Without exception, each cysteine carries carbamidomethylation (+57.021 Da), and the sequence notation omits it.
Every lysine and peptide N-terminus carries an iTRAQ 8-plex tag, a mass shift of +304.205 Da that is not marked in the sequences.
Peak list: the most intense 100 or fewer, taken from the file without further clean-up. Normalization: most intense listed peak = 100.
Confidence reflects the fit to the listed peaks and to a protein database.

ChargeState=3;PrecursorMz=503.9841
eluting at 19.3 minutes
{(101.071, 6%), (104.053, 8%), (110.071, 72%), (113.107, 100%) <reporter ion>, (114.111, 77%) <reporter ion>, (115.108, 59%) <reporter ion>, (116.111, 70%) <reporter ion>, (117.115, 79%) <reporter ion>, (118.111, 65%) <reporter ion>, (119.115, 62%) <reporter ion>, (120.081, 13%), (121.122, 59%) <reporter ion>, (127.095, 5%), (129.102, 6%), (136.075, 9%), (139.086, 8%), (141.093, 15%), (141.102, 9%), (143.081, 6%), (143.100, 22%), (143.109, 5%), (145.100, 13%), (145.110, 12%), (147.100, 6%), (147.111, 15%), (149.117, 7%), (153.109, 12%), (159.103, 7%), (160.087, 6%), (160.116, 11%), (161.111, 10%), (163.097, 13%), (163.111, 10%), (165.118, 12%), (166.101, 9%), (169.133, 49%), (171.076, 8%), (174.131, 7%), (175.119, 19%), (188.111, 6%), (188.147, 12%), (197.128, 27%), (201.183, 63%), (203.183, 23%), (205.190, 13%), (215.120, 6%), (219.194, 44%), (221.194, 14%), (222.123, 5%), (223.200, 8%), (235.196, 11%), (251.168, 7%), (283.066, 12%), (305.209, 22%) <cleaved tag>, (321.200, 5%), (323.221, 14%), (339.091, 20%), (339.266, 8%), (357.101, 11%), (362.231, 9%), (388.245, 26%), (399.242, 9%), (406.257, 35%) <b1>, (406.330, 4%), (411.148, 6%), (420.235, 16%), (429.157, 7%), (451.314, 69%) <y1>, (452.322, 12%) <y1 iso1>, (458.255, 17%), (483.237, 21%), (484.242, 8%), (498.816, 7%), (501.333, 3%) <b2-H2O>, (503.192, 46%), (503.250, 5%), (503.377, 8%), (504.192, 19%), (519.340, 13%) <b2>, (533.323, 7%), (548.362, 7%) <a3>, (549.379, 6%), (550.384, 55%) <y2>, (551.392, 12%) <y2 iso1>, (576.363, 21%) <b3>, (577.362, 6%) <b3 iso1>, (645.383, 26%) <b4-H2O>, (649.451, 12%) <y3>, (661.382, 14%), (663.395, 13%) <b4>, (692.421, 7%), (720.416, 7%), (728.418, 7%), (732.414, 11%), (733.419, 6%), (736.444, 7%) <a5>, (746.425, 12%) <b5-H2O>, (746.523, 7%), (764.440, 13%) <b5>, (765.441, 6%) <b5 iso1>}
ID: TIGSTPVVK
Conf.: very strong
Molecular formula: C54[13C]14H120N16[15N]2O19 | Error: -5.5 ppm | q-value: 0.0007 | Protein match: Tryptophan synthase beta chain-like PALP domain-containing protein (PCOR1329_LOCUS21593, A0ABN9RKH6) | Protein positions: 1-9 | Observed mass: 1508.930 Da | Stretches of unproven order: none

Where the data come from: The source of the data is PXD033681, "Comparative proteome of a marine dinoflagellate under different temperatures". The sample was obtained from Prorocentrum donghaiense. Conditions of this sample: material: cells; medium: K medium in filtered seawater (30 psu); itraq mix: 19, 22, 25 and 28 °C, two biological replicates each. Digestion was done with trypsin. MS instrument: Q Exactive | fragmentation: HCD.